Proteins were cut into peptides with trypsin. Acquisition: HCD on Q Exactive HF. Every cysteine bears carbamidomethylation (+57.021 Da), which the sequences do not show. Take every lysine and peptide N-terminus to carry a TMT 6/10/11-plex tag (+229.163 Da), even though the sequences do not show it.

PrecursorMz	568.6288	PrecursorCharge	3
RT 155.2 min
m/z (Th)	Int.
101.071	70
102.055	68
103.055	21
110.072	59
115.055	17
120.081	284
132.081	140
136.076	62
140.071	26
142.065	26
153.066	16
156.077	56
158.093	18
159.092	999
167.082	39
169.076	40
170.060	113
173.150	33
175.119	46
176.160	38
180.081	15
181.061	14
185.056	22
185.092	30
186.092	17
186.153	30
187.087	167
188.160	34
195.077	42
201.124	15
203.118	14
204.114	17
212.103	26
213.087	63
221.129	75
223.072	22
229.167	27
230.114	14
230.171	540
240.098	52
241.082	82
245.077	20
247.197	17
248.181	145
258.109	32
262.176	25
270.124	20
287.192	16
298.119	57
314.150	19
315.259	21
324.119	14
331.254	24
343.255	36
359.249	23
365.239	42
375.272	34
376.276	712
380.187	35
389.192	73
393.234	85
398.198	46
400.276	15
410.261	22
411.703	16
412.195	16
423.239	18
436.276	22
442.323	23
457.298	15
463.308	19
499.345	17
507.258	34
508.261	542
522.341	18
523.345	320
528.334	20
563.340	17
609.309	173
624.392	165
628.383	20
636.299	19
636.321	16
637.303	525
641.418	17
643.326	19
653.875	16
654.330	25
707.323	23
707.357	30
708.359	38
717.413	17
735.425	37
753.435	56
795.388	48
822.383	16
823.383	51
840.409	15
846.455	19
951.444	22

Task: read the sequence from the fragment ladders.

The precursor has m/z 568.6288 and charge 3+, which gives a neutral mass of 1702.865 Da.

Start at 19.018 (water plus a proton) and follow the y series from the C-terminus:
y1 376.276: +357.258 = K(+229.16)
y2 523.345: +147.069 = F
y3 624.392: +101.047 = T
y4 753.435: +129.043 = E
MH+ - last y ion: 950.44 = an unassigned stretch

b-ion ladder, read starting at the N-terminus, from a single proton (1.007):
b1 393.234: +392.227 = Y with the terminal +229.16
b2 508.261: +115.027 = D
b3 637.303: +129.042 = E
b4 823.383: +186.080 = W
b5 951.444: +128.061 = Q

So the match is YDEWQETFK, and its mass works out to 1702.861 Da.

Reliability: 0.99
Assignments: 376.276 is y1+, 523.345 is y2+, 262.176 is y2++, 624.392 is y3+, 753.435 is y4+, 393.234 is b1+, 508.261 is b2+, 637.303 is b3+, 823.383 is b4+, 951.444 is b5+, 359.249 is y1-NH3+, 735.425 is y4-H2O+, 365.239 is a1+, 609.309 is a3+, 795.388 is a4+, 230.114 is int QE-CO, 240.098 is int QE-H2O, 245.077 is int DE, 258.109 is int QE, 101.071 is immonium Q, 102.055 is immonium E, 120.081 is immonium F, 136.076 is immonium Y, 159.092 is immonium W, 230.171 is tag ion